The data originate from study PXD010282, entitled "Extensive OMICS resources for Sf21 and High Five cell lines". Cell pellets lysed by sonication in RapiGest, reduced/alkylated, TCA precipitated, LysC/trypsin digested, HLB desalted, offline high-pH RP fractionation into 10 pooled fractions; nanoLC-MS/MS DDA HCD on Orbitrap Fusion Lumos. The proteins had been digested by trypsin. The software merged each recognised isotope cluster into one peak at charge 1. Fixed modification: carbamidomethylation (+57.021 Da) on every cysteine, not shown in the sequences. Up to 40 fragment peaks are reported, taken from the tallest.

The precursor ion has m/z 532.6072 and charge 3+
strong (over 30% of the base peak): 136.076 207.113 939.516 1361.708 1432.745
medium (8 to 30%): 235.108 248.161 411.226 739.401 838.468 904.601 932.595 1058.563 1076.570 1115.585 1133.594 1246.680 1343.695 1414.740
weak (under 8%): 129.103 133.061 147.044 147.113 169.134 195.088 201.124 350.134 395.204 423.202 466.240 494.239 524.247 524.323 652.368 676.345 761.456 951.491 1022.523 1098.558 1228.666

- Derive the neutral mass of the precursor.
  1594.800 Da; that is (m/z − 1.00728) times 3.

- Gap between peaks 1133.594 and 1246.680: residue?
  Difference 113.086, in line with leucine or isoleucine (L/I) (residue mass 113.084).

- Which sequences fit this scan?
  YADIGHTVSLQYTK
ID confidence: very strong, 99%

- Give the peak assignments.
  147.113 = y1, 248.161 = y2, 411.226 = y3, 652.368 = y5, 739.401 = y6, 838.468 = y7, 939.516 = y8, 1076.570 = y9, 1133.594 = y10, 1246.680 = y11, 1361.708 = y12, 1432.745 = y13, 235.108 = b2, 350.134 = b3, 129.103 = y1-H2O, 1058.563 = y9-H2O, 1115.585 = y10-H2O, 1228.666 = y11-H2O, 1343.695 = y12-H2O, 1414.740 = y13-H2O, 207.113 = a2, 195.088 = int(GH), 201.124 = int(TV), 395.204 = int(GHTV), 423.202 = int(DIGH), 136.076 = Imm-Y

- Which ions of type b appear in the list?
  b2 and b3.